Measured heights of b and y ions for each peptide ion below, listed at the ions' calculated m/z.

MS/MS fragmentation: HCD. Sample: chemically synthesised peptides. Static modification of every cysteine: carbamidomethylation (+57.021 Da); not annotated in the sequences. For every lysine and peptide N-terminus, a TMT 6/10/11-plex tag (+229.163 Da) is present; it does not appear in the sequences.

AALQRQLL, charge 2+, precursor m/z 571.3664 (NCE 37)
132.10 13 y1
245.19 17 y2
301.21 35 b1
372.24 51 b2
373.24 8 y3
385.25 100 b5 2+
385.75 29 y6 2+
449.28 49 b6 2+
485.33 82 b3
505.82 36 b7 2+
529.35 8 y4
613.39 54 b4
657.40 11 y5
769.49 7 b5
770.49 13 y6
841.53 26 y7
897.55 1 b6

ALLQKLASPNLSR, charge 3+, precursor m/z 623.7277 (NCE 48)
175.12 63 y1
262.15 14 y2
301.21 100 b1
375.24 8 y3
414.29 73 b2
429.25 2 y8 2+
489.28 3 y4
506.85 54 b5 2+
527.38 35 b3
563.39 23 b6 2+
586.33 19 y5
598.91 16 b7 2+
607.87 1 y9 2+
642.43 12 b8 2+
655.43 20 b4
671.90 2 y10 2+
673.36 10 y6
728.45 1 y11 2+
744.40 14 y7
747.97 2 b10 2+
784.99 1 y12 2+
857.48 11 y8

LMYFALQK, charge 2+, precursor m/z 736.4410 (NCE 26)
343.25 100 b1
376.28 58 y1
474.29 83 b2
504.33 59 y2
617.42 45 y3
637.36 70 b3
688.46 66 y4
784.43 57 b4
835.52 73 y5
855.46 49 b5
968.55 46 b6
998.59 73 y6
1096.61 33 b7
1129.63 89 y7

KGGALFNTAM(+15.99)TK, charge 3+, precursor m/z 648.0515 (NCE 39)
294.22 5 b1 2+
312.68 2 y3 2+
322.73 2 b2 2+
351.24 20 b3 2+
376.28 73 y1
386.76 95 b4 2+
443.30 100 b5 2+
477.32 57 y2
516.83 57 b6 2+
573.86 88 b7 2+
587.43 9 b1
624.38 41 b8 2+
644.45 2 b2
659.90 13 b9 2+
695.40 7 y4
701.47 8 b3
772.51 20 b4
796.44 3 y5
885.59 15 b5
910.49 2 y6
1032.66 6 b6
1146.70 5 b7
1247.75 2 b8

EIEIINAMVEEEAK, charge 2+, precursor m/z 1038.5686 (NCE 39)
359.21 93 b1
376.28 50 y1
447.31 42 y2
472.30 33 b2
576.36 16 y3
601.34 100 b3
705.40 13 y4
714.42 44 b4
827.51 18 b5
834.44 12 y5
933.51 8 y6
941.55 12 b6
1012.59 11 b7
1064.55 7 y7
1135.59 6 y8
1143.63 5 b8
1242.70 2 b9
1249.63 6 y9
1362.71 3 y10

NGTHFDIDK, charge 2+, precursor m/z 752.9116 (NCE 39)
344.21 20 b1
376.28 100 y1
401.23 20 b2
491.30 21 y2
502.28 40 b3
604.39 39 y3
639.34 25 b4
719.41 33 y4
786.41 9 b5
866.48 42 y5
901.44 61 b6
1003.54 20 y6
1014.52 10 b7
1129.55 28 b8

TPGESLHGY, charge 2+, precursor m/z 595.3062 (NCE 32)
182.08 3 y1
239.10 1 y2
331.22 15 b1
376.16 29 y3
476.26 28 b7 2+
485.29 2 b3
489.25 1 y4
504.77 23 b8 2+
576.28 2 y5
614.33 14 b4
701.37 46 b5
814.45 100 b6
859.39 9 y8
951.51 1 b7

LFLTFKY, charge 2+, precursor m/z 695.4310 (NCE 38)
343.25 91 b1
490.32 100 b2
539.34 33 y2
603.41 55 b3
604.89 28 b6 2+
686.41 50 y3
704.45 34 b4
787.46 54 y4
851.52 12 b5
900.54 52 y5
1047.61 63 y6

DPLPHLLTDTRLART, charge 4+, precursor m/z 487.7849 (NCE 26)
308.70 5 y5 2+
345.20 22 b1
359.22 100 y6 2+
395.23 11 b5 2+
432.92 1 y11 3+
442.25 2 b2
451.77 7 b6 2+
465.27 14 y12 3+
467.26 1 y8 2+
508.31 3 b7 2+
523.80 5 y9 2+
535.31 9 y14 3+
555.33 7 b3
580.34 7 y10 2+
616.35 18 b9 2+
648.87 3 y11 2+
697.40 5 y12 2+

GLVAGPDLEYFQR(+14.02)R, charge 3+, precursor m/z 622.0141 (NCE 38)
173.12 2 y2 2+
175.12 43 y1
237.15 2 y3 2+
287.19 13 b1
310.68 4 y4 2+
345.24 2 y2
392.22 44 y5 2+
400.28 36 b2
456.74 5 y6 2+
473.29 2 y3
499.34 54 b3
513.28 100 y7 2+
570.38 44 b4
570.79 1 y8 2+
619.32 7 y9 2+
620.36 3 y4
627.40 49 b5
647.83 9 y10 2+
683.35 10 y11 2+
732.88 8 y12 2+
783.43 3 y5
789.43 3 y13 2+
839.48 50 b7
845.46 7 b13 2+
912.47 2 y6
952.57 4 b8
1025.55 3 y7
1081.61 8 b9
1244.67 2 b10
1294.65 1 y10

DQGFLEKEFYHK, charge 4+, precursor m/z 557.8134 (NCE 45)
257.17 36 y2 2+
338.70 3 y3 2+
345.20 30 b1
376.28 100 y1
412.24 1 y4 2+
473.26 28 b2
513.33 58 y2
530.28 94 b3
638.87 22 b7 2+
655.39 3 y6 2+
676.40 16 y3
677.35 59 b4
703.39 28 b8 2+
719.91 3 y7 2+
776.45 1 y8 2+
776.92 6 b9 2+
790.43 17 b5
823.47 5 y4
919.47 15 b6
952.51 3 y5

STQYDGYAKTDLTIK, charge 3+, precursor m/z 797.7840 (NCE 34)
317.20 24 b1
376.28 60 y1
418.25 13 b2
489.36 20 y2
546.31 18 b3
590.41 22 y3
638.92 16 y7 2+
674.43 6 y8 2+
703.49 46 y4
709.37 10 b4
736.89 25 b9 2+
755.97 5 y9 2+
784.48 100 y10 2+
787.42 11 b10 2+
818.52 13 y5
824.40 66 b5
841.99 9 y11 2+
844.93 90 b11 2+
881.42 6 b6
901.47 15 b12 2+
919.57 18 y6
923.52 14 y12 2+
952.00 13 b13 2+
987.55 9 y13 2+
1008.54 9 b14 2+
1038.07 11 y14 2+
1044.48 9 b7
1115.52 5 b8

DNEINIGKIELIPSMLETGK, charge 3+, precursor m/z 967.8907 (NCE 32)
345.20 4 b1
376.28 7 y1
433.30 9 y2
534.34 11 y3
546.30 4 y8 2+
588.28 4 b3
663.39 9 y4
671.89 13 b8 2+
701.37 4 b4
728.43 13 b9 2+
776.47 7 y5
792.95 42 b10 2+
815.41 7 b5
849.50 69 b11 2+
906.04 100 b12 2+
907.51 7 y6
928.49 4 b6
959.08 2 y13 2+
987.59 7 y14 2+
994.54 2 y7
998.08 2 b14 2+
1063.60 2 b15 2+
1091.60 60 y8
1204.68 4 y9
1317.76 2 y10
1446.81 2 y11